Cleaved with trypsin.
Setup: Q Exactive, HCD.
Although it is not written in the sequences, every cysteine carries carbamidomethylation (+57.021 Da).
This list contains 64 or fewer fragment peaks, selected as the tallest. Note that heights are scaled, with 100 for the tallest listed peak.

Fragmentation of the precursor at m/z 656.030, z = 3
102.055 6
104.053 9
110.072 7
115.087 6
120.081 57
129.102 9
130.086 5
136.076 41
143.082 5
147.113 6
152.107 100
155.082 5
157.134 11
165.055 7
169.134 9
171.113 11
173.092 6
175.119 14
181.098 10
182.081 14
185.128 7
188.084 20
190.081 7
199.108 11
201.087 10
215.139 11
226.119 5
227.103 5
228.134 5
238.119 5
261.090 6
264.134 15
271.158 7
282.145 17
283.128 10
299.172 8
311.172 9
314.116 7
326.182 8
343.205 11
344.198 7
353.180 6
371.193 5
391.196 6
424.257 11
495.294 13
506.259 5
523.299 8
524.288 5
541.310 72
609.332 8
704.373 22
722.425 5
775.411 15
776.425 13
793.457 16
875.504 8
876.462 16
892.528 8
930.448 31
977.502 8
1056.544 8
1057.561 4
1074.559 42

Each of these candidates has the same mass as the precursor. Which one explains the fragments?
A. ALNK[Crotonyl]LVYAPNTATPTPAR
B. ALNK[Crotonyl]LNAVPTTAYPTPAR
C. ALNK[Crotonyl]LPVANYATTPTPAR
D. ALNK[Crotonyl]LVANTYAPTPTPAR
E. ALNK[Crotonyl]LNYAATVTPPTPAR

Answer: B
Totals of matched b and y ions: 7 for A, 15 for B, 8 for C, 9 for D and 8 for E.

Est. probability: 90%
Interpreted peaks: 175.119 = y1, 343.205 = y3, 541.310 = y5, 271.158 = y5²⁺, 704.373 = y6, 775.411 = y7, 876.462 = y8, 977.502 = y9, 1074.559 = y10, 185.128 = b2, 299.172 = b3, 495.294 = b4, 722.425 = b6, 793.457 = b7, 892.528 = b8, 326.182 = y3-NH3, 523.299 = y5-H2O, 524.288 = y5-NH3, 1056.544 = y10-H2O, 282.145 = b3-NH3, 776.425 = b7-NH3, 875.504 = b8-NH3, 157.134 = a2, 155.082 = internal TA-H2O, 171.113 = internal AV, 173.092 = internal TA, 181.098 = internal PT-H2O, 199.108 = internal PT, 228.134 = internal LN, 311.172 = internal NK[Crotonyl], 371.193 = internal PTTA, 424.257 = internal LNK[Crotonyl], 136.076 = Imm-Y